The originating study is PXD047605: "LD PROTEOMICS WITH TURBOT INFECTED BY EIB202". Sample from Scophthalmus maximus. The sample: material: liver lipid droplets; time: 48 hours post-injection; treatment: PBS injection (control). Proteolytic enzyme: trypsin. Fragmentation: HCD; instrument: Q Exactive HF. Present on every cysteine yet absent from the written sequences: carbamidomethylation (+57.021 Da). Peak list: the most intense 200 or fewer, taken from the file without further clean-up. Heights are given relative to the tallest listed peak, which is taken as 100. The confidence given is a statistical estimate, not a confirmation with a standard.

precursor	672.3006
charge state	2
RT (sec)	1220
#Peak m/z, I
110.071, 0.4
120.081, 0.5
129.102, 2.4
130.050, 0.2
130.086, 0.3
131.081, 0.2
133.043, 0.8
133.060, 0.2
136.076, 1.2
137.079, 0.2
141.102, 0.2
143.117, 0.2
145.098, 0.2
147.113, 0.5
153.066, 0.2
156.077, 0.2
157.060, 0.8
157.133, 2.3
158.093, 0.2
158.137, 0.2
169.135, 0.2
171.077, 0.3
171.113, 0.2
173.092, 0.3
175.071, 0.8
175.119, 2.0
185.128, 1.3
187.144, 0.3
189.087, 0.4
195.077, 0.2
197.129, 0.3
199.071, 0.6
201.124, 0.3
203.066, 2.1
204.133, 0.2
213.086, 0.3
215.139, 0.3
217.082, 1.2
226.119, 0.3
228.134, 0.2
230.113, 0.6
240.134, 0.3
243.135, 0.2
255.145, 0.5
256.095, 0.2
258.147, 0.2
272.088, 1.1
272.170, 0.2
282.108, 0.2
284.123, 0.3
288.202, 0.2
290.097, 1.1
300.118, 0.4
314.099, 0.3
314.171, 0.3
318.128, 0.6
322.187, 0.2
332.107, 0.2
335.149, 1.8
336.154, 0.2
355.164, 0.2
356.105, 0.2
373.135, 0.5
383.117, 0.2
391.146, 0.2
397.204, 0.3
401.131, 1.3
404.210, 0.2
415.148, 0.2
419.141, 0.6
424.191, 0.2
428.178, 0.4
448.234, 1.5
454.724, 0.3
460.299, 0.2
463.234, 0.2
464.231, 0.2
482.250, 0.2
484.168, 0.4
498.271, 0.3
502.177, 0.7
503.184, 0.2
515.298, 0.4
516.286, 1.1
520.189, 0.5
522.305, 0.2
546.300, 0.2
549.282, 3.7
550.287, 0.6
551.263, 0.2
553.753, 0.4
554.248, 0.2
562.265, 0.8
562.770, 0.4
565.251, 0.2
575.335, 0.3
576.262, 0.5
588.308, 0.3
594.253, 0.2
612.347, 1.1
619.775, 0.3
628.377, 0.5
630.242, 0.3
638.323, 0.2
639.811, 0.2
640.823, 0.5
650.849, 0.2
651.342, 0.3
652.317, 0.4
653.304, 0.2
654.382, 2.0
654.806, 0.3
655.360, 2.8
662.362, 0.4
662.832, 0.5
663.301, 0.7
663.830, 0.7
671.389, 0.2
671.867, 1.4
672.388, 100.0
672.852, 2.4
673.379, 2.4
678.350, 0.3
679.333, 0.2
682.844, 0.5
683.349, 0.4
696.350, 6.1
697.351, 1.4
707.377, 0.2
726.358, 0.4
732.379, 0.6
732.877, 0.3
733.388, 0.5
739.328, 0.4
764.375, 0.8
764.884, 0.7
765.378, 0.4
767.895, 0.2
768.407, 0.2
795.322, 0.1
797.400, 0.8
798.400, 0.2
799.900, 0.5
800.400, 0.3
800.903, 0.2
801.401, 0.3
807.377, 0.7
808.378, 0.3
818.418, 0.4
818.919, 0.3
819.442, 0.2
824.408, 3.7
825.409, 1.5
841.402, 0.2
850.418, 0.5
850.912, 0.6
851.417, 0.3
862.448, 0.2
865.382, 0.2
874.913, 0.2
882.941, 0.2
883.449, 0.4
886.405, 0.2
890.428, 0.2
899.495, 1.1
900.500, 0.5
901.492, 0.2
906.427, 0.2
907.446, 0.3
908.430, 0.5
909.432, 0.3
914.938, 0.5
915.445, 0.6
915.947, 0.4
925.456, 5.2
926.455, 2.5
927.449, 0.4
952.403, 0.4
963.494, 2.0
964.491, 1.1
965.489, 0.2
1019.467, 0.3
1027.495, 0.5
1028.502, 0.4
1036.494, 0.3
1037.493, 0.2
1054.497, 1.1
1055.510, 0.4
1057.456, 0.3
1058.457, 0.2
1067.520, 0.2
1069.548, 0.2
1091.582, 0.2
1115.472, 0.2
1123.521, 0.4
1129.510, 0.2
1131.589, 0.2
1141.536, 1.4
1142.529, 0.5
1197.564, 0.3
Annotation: 120.081 F immonium, 133.043 C(cam) immonium, 158.093 y1-NH3, 175.071 a2, 175.119 y1, 187.144 internal TI-CO, 189.087 internal SE-CO, 197.129 internal TI-H2O, 199.071 internal SE-H2O, 203.066 b2, 215.139 internal TI, 217.082 internal SE, 230.113 internal TQ, 272.088 b3-H2O, 290.097 b3, 300.118 internal SET-H2O, 314.099 internal DSE-H2O, 318.128 internal SET, 332.107 internal DSE, 335.149 y2, 336.154 y2 isotope, 391.146 a4, 401.131 b4-H2O, 419.141 b4, 448.234 y3, 463.234 y7++, 502.177 b5-H2O, 503.184 b5-H2O isotope, 520.189 b5, 549.282 y4, 550.287 y4 isotope, 562.265 y9-H2O++, 562.770 y9-H2O++ isotope, 619.775 y10-H2O++, 630.242 b6-H2O, 696.350 y5, 697.351 y5 isotope, 795.322 b7, 807.377 y6-NH3, 808.378 y6-NH3 isotope, 824.408 y6, 825.409 y6 isotope, 907.446 y7-H2O, 908.430 y7-NH3, 909.432 y7-NH3 isotope, 925.456 y7, 926.455 y7 isotope, 1036.494 y8-H2O, 1037.493 y8-H2O isotope, 1054.497 y8, 1055.510 y8 isotope, 1123.521 y9-H2O, 1141.536 y9, 1142.529 y9 isotope
Candidate sequences: {"SDSETQFTICR": "high"}
Modifications: only the fixed ones; Calculated mass: 1342.5823 Da; Precursor error: +3.2 ppm; Explained intensity: 25%; Bond coverage: 9 of 10; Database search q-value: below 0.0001; Neutral mass: 1342.587 Da
Likely also present: ALETAYGSEKPTLTSAAM[Oxidation]R [z=3] - 185.128 b2, 314.171 b3, 464.231 y4, 551.263 y5, 963.494 y9, 1091.582 y10